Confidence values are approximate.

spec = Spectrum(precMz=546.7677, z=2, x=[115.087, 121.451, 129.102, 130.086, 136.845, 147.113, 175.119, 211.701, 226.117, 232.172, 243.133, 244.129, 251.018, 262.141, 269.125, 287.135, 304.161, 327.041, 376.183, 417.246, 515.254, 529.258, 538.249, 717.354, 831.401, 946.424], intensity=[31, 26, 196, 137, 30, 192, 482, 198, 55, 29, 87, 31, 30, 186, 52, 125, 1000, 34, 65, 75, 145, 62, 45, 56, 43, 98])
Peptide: RVGSDTTNDK
How sure: probable
Elemental formula: C42H73N15O19; Calculated monoisotopic mass: 1091.5207 Da; Share of listed intensity explained: 33%; Backbone bonds with an ion: 4 of 9; Residues whose order the peaks leave open: R1-D5
Peaks accounted for: 147.11 is y1; 262.14 is y2; 376.18 is y3; 515.25 is b5; 717.35 is b7; 831.40 is b8; 946.42 is b9; 129.10 is y1-H2O; 130.09 is y1-NH3; 244.13 is y2-H2O

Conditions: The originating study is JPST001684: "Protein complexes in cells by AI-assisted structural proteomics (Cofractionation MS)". Sample from Bacillus subtilis subsp. subtilis str. 168. Recorded for this sample: strain: 168. Digestion: trypsin. Mass spectrometer used: Q Exactive.